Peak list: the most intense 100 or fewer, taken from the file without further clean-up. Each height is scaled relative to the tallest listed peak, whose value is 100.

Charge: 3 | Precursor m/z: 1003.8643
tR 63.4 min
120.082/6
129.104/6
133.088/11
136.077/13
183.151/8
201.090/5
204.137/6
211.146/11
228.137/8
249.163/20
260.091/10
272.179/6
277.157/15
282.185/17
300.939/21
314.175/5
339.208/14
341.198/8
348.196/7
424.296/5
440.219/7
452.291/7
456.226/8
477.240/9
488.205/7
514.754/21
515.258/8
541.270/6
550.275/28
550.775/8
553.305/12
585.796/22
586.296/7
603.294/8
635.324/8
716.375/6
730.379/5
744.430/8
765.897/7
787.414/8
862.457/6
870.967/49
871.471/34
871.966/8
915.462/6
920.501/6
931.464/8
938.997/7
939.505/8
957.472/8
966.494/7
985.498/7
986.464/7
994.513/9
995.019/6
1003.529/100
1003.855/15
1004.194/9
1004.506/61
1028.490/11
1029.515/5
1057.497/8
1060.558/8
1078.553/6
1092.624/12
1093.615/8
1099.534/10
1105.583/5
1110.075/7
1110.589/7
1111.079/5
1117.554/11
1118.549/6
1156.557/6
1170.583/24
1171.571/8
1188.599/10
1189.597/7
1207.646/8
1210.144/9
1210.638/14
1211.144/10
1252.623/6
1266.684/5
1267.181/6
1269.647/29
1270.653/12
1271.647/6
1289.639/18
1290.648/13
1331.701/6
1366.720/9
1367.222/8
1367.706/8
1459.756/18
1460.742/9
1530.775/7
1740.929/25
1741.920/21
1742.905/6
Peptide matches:
  IPENVTSSEAAAVPLAGLTAW[+15.9949]QALFDHGK	0.55
Observed mass: 3008.571 Da
Peak annotations: 120.082 F immonium | 129.104 y(1)-H2O+ | 183.151 a(2)+ | 201.090 internal EA | 204.137 y(2)+ | 211.146 b(2)+ | 282.185 internal PLA | 339.208 internal AAVP | 341.198 y(3)+ | 440.219 internal PENV | 452.291 internal PLAGL | 456.226 y(4)+ | 541.270 internal PENVT | 550.275 y(9)-H2O++ | 550.775 y(9)-H2O++ 13C | 553.305 b(5)+ | 585.796 y(10)-H2O++ | 586.296 y(10)-H2O++ 13C | 603.294 y(5)+ | 716.375 y(6)+ | 730.379 y(13)++ | 765.897 y(14)++ | 787.414 y(7)+ | 862.457 y(16)-NH3++ | 870.967 y(16)++ | 871.471 y(16)++ 13C | 871.966 y(16)++ 13C2 | 920.501 y(17)++ | 957.472 b(9)+ | 1003.855 precursor+++ | 1004.194 precursor+++ 13C | 1028.490 b(10)+ | 1099.534 b(11)+ | 1117.554 y(9)+ | 1118.549 y(9)+ 13C | 1170.583 b(12)+ | 1171.571 y(10)-NH3+ | 1188.599 y(10)+ | 1189.597 y(10)+ 13C | 1252.623 b(13)-NH3+ | 1269.647 b(13)+ | 1270.653 b(13)+ 13C | 1271.647 b(13)+ 13C2 | 1289.639 y(11)+ | 1290.648 y(11)+ 13C | 1366.720 b(14)+ | 1459.756 y(13)+ | 1530.775 y(14)+ | 1740.929 y(16)+ | 1741.920 y(16)+ 13C

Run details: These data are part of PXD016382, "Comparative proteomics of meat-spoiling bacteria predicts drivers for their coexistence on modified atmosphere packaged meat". Sample details: material: bacterial cells; medium: meat simulation medium; time: exponential growth phase. Peptides were generated by digestion with trypsin. Setup: Q Exactive HF-X, HCD.